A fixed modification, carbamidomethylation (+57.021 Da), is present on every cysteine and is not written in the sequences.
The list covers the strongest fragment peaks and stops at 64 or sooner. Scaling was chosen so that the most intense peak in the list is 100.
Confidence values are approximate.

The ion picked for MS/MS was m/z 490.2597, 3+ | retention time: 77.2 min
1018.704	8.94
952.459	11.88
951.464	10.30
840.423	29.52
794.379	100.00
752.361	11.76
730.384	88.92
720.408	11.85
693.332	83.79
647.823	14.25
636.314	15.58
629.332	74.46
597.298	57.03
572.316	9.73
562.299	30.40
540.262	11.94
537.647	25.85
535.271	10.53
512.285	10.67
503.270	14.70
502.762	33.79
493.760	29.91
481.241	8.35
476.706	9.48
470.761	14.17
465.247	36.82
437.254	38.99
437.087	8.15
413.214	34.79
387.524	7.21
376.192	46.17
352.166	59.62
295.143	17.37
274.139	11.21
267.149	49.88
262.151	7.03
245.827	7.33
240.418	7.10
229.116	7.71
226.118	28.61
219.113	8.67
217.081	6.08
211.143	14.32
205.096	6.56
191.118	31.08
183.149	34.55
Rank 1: FFGLPITGM[Oxidation]LNSR
Probability: 99%
Calculated monoisotopic mass: 1467.7544 Da | Bonds covered: 9 of 12 | Measured neutral mass: 1467.757 Da | Residues whose order the peaks leave open: M9-L10, S12-R13
Peak assignments:
262.151,y2+
376.192,y3+
636.314,y5+
693.332,y6+
794.379,y7+
502.762,y9++
295.143,b2+
352.166,b3+
465.247,b4+
562.299,b5+
572.316,y5-CH4SO+
629.332,y6-CH4SO+
730.384,y7-CH4SO+
470.761,y9-CH4SO++
493.760,y9-H2O++
267.149,a2+
437.254,a4+
183.149,LP-CO internal
205.096,FG internal
211.143,LP internal

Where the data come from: organism=Homo sapiens. Experimental condition: material: exosomes (extracellular vesicles) from AML blasts; clinical group: acute myeloid leukemia; method: LC-MS/MS, Q Exactive. Digestion: trypsin. The fragmentation method was HCD.